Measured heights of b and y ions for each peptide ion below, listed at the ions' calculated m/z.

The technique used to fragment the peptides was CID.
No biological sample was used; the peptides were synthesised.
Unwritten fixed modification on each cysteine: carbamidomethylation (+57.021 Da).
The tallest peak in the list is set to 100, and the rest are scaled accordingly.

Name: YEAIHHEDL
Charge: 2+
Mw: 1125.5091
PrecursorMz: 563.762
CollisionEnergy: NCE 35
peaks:
(247.129,5.7%) (y2)
(257.119,0.1%) (y4++)
(293.113,32.3%) (b2)
(364.150,23.5%) (b3)
(376.171,3.1%) (y3)
(376.180,3.1%) (b6++)
(382.190,1.7%) (y6++)
(417.709,13.5%) (y7++)
(440.701,9.7%) (b7++)
(477.234,4.8%) (b4)
(482.230,6.1%) (y8++)
(498.215,100.0%) (b8++)
(513.230,14.8%) (y4)
(614.293,8.7%) (b5)
(650.289,32.4%) (y5)
(751.352,8.7%) (b6)
(763.373,15.0%) (y6)
(834.410,67.8%) (y7)
(880.395,8.7%) (b7)
(963.453,3.4%) (y8)
(995.422,2.5%) (b8)
//

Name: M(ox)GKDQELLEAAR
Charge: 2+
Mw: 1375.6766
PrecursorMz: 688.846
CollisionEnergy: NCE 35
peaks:
(205.064,2.1%) (b2)
(246.156,6.7%) (y2)
(317.193,23.6%) (y3)
(333.159,7.1%) (b3)
(353.147,1.4%) (b6++)
(401.227,1.4%) (y7++)
(446.236,35.8%) (y4)
(448.186,19.5%) (b4)
(465.256,3.6%) (y8++)
(466.231,1.6%) (b8++)
(559.320,41.2%) (y5)
(566.271,2.6%) (b10++)
(576.245,6.3%) (b5)
(586.817,61.4%) (y10++)
(601.790,6.2%) (b11++)
(615.328,10.8%) (y11++)
(672.404,55.6%) (y6)
(705.287,5.8%) (b6)
(801.446,33.4%) (y7)
(818.371,8.1%) (b7)
(929.505,48.5%) (y8)
(931.455,15.8%) (b8)
(1044.532,100.0%) (y9)
(1060.498,17.8%) (b9)
(1131.535,4.9%) (b10)
(1172.627,1.9%) (y10)
(1202.572,7.6%) (b11)
(1229.648,4.5%) (y11)
//

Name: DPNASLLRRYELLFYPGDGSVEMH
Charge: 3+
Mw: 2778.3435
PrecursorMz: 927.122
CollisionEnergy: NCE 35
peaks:
(287.117,3.7%) (y2)
(327.130,1.1%) (b3)
(330.145,0.5%) (y6++)
(398.167,3.5%) (b4)
(416.160,3.4%) (y3)
(416.169,3.4%) (y8++)
(434.238,1.2%) (b8++)
(485.199,1.2%) (b5)
(512.288,4.3%) (b9++)
(515.228,0.7%) (y4)
(546.227,0.6%) (y10++)
(598.283,2.6%) (b6)
(602.260,5.1%) (y5)
(658.341,8.6%) (b11++)
(659.282,21.2%) (y6)
(676.303,3.7%) (y12++)
(711.367,9.2%) (b7)
(714.883,7.5%) (b12++)
(771.425,7.0%) (b13++)
(774.309,11.0%) (y7)
(797.366,4.2%) (y14++)
(831.330,9.2%) (y8)
(844.960,45.3%) (b14++)
(867.468,17.4%) (b8)
(928.383,0.3%) (y9)
(975.018,9.2%) (b16++)
(1003.528,66.1%) (b17++)
(1023.569,1.9%) (b9)
(1061.042,74.7%) (b18++)
(1089.553,11.1%) (b19++)
(1091.446,8.2%) (y10)
(1091.541,8.2%) (y18++)
(1133.069,7.9%) (b20++)
(1148.083,3.8%) (y19++)
(1182.603,26.6%) (b21++)
(1186.633,2.0%) (b10)
(1238.515,13.8%) (y11)
(1247.124,68.9%) (b22++)
(1312.644,100.0%) (b23++)
(1315.675,3.1%) (b11)
(1332.666,1.2%) (y23++)
(1351.599,2.0%) (y12)
(1428.759,2.3%) (b12)
(1464.683,2.9%) (y13)
(1593.725,1.5%) (y14)
(1851.975,0.5%) (b15)
//

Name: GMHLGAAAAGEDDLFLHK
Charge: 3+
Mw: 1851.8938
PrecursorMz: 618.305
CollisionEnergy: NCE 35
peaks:
(189.069,0.4%) (b2)
(199.132,0.7%) (y3++)
(220.110,0.1%) (b4++)
(284.139,6.7%) (b6++)
(284.172,6.7%) (y2)
(319.658,0.6%) (b7++)
(326.128,22.1%) (b3)
(329.208,8.0%) (y5++)
(355.176,2.4%) (b8++)
(386.721,8.3%) (y6++)
(390.695,1.8%) (b9++)
(397.256,9.9%) (y3)
(419.205,3.7%) (b10++)
(439.212,20.3%) (b4)
(444.235,10.7%) (y7++)
(483.727,1.8%) (b11++)
(496.234,3.4%) (b5)
(508.756,3.0%) (y8++)
(537.267,27.0%) (y9++)
(541.240,0.8%) (b12++)
(544.324,16.9%) (y4)
(567.271,5.9%) (b6)
(572.785,13.8%) (y10++)
(598.754,3.5%) (b13++)
(608.304,7.7%) (y11++)
(638.308,9.7%) (b7)
(643.822,8.9%) (y12++)
(655.296,4.9%) (b14++)
(657.408,5.1%) (y5)
(679.341,10.0%) (y13++)
(707.852,100.0%) (y14++)
(709.345,28.6%) (b8)
(764.394,50.9%) (y15++)
(772.435,9.6%) (y6)
(780.382,18.4%) (b9)
(785.372,1.1%) (b16++)
(832.923,18.7%) (y16++)
(837.404,9.1%) (b10)
(853.901,25.7%) (b17++)
(887.462,19.3%) (y7)
(966.446,3.8%) (b11)
(1016.505,7.0%) (y8)
(1073.526,17.8%) (y9)
(1081.473,2.4%) (b12)
(1144.563,5.4%) (y10)
(1196.500,3.5%) (b13)
(1215.600,1.2%) (y11)
(1286.638,0.4%) (y12)
(1309.584,1.0%) (b14)
(1456.653,0.2%) (b15)
(1569.737,1.2%) (b16)
//

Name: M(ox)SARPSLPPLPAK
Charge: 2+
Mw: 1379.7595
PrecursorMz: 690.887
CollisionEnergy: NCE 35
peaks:
(218.150,1.7%) (y2)
(235.075,0.8%) (b2)
(306.112,1.2%) (b3)
(315.203,49.8%) (y3)
(368.242,0.6%) (y7++)
(380.195,1.0%) (b7++)
(428.721,7.6%) (b8++)
(460.284,2.1%) (y9++)
(462.213,6.2%) (b4)
(477.247,8.6%) (b9++)
(525.340,6.0%) (y5)
(533.789,6.9%) (b10++)
(538.335,1.1%) (y10++)
(559.266,2.9%) (b5)
(573.853,3.1%) (y11++)
(582.316,8.5%) (b11++)
(617.834,6.9%) (b12++)
(622.392,34.7%) (y6)
(646.298,6.6%) (b6)
(735.476,2.5%) (y7)
(759.382,35.7%) (b7)
(822.508,1.4%) (y8)
(856.435,4.6%) (b8)
(919.561,9.4%) (y9)
(953.487,1.7%) (b9)
(1066.571,100.0%) (b10)
(1075.662,1.0%) (y10)
(1146.699,3.4%) (y11)
(1163.624,1.0%) (b11)
(1233.731,1.0%) (y12)
(1234.661,5.9%) (b12)
//

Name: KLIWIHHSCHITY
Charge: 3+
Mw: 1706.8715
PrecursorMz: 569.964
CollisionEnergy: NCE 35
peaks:
(178.139,0.1%) (b3++)
(182.081,8.7%) (y1)
(242.186,2.1%) (b2)
(267.140,0.1%) (y4++)
(271.178,0.3%) (b4++)
(283.129,30.8%) (y2)
(347.155,0.1%) (y5++)
(355.270,1.6%) (b3)
(396.213,4.7%) (y3)
(396.250,4.7%) (b6++)
(459.200,11.9%) (y7++)
(464.779,7.9%) (b7++)
(508.295,3.8%) (b8++)
(527.730,5.6%) (y8++)
(533.272,2.8%) (y4)
(541.350,3.0%) (b4)
(584.272,2.8%) (y9++)
(588.311,2.2%) (b9++)
(654.434,3.6%) (b5)
(656.840,54.6%) (b10++)
(677.311,13.5%) (y10++)
(693.302,4.1%) (y5)
(713.382,100.0%) (b11++)
(733.854,38.8%) (y11++)
(763.906,32.7%) (b12++)
(780.334,5.2%) (y6)
(790.396,73.1%) (y12++)
(791.493,39.6%) (b6)
(917.393,3.1%) (y7)
(928.552,0.3%) (b7)
(1015.584,0.1%) (b8)
(1054.452,1.2%) (y8)
(1167.536,0.3%) (y9)
(1175.614,0.6%) (b9)
(1312.673,0.1%) (b10)
(1353.616,0.2%) (y10)
//